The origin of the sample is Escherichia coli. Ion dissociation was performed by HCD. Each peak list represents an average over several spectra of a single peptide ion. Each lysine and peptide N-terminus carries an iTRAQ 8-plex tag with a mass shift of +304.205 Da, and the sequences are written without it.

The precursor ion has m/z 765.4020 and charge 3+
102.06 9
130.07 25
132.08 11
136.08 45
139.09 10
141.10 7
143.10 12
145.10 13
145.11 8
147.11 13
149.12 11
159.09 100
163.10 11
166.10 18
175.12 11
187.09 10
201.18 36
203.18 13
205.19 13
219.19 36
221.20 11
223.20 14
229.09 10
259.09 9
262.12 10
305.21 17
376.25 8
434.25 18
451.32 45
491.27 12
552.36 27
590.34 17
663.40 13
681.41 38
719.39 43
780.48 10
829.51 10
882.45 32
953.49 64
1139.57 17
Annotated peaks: 102.06 is imm E; 136.08 is imm Y; 159.09 is imm W; 229.09 is NN internal; 262.12 is FN internal; 305.21 is intact tag; 434.25 is b1; 451.32 is y1; 491.27 is b2; 552.36 is y2; 590.34 is b3; 663.40 is y3-H2O; 681.41 is y3; 719.39 is b4; 780.48 is y4; 882.45 is b5; 953.49 is b6; 1139.57 is b7
Candidate: EGVEYAWFNNVETK
ID confidence: 0.99
Mods: only the fixed ones
Chemical formula: C91[13C]14H156N24[15N]2O31
Monoisotopic mass: 2293.1840 Da
Backbone bonds with an ion: 11 of 13
Source protein: Respiratory nitrate reductase 1 beta chain (narH, P11349)
Position in protein: 34-47
Residues the ladder does not order: F8-N10